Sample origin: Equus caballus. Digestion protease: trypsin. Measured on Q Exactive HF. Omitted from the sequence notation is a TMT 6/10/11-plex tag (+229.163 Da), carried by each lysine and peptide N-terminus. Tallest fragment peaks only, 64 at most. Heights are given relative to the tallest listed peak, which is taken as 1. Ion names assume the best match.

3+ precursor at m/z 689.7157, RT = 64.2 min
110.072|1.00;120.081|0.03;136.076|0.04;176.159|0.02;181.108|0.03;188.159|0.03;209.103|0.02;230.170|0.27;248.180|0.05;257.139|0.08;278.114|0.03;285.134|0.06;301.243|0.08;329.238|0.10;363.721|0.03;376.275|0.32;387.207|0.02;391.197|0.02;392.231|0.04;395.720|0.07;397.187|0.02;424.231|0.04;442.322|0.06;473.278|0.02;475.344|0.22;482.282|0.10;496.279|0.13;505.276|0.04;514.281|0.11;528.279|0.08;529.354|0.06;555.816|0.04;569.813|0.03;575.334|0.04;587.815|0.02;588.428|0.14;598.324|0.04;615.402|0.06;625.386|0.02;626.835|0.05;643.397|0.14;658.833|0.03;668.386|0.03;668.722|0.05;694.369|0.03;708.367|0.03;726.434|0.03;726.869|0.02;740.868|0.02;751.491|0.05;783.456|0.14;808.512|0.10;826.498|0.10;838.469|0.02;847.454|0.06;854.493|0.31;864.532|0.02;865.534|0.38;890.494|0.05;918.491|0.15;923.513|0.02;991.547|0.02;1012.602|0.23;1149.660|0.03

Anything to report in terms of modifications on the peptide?
Yes. Reportable: oxidation on M5.

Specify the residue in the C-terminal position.
The residue is lysine (K).

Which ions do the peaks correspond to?
y1	376.275
y2	475.344
y3	588.428
y4	751.491
y5	808.512
y6	865.534
y7	1012.602
y8	1149.660
y8(2+)	575.334
b1	329.238
b2	442.322
b3	529.354
b4	643.397
b6	847.454
b7	918.491
b8(2+)	528.279
b11(2+)	658.833
b4-18	625.386
b5-64	726.434
b6-64	783.456
b7-64	854.493
b8-64	991.547
a1	301.243
a4	615.402
a7	890.494
p-64(3+)	668.386
internal AH-28	181.108
internal AH	209.103
internal HF-28	257.139
internal GGY	278.114
internal HF	285.134
internal GGYL	391.197
imm(H)	110.072
imm(F)	120.081
imm(Y)	136.076
cleaved tag	230.170
p-64(3+) M+1	668.722

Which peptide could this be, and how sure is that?
1. VLSNM(ox)GAHFGGYLVK [99%]

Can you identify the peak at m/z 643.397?
That peak, m/z 643.397, is b4: the first 4 residues (VLSN), charge 1+.

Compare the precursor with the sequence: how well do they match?
Compared with the calculated m/z (689.7202), the error amounts to -6.6 ppm.

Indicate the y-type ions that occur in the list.
y1, y2, y3, y4, y5, y6, y7 and y8.

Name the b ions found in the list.
b1, b2, b3, b4, b6, b7, b8 and b11.